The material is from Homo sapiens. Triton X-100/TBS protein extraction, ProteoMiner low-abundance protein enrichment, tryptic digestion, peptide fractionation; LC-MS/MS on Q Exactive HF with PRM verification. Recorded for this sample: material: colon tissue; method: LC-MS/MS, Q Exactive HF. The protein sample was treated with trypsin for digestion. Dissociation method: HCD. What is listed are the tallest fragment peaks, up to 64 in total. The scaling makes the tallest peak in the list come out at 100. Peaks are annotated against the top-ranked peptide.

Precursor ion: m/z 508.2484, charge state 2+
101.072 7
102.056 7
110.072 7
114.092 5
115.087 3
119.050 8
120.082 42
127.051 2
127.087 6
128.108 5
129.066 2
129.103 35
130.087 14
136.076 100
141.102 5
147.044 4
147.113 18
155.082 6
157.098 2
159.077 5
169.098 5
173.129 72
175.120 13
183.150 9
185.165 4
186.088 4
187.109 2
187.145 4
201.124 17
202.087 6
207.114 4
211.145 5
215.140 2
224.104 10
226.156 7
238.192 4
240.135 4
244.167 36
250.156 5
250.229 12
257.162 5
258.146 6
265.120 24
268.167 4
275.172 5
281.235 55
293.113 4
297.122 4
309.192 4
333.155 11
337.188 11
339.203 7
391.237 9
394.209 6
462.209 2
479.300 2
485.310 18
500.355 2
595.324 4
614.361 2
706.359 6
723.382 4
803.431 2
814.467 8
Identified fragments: 147.113 y1+ +K, 244.167 y2+ +P, 391.237 y3+ +F, 595.324 y5+ +GF, 723.382 y6+ +Q, 293.113 b2+ +YE, 129.103 y1-H2O+, 130.087 y1-NH3+, 226.156 y2-H2O+, 706.359 y6-NH3+, 265.120 a2+, 333.155 QGF internal, 101.072 immonium Q, 102.056 immonium E, 120.082 immonium F, 136.076 immonium Y
Ranking:
  YEQGFFPK	very high
Elemental formula: C50H66N10O13 | Calculated mass: 1014.4811 Da | Intensity explained: 46% | Protein match: DENN domain-containing protein 5B (DENND5B, Q6ZUT9) | Protein positions: 650-657 | Organism: Homo sapiens | Neutral mass: 1014.482 Da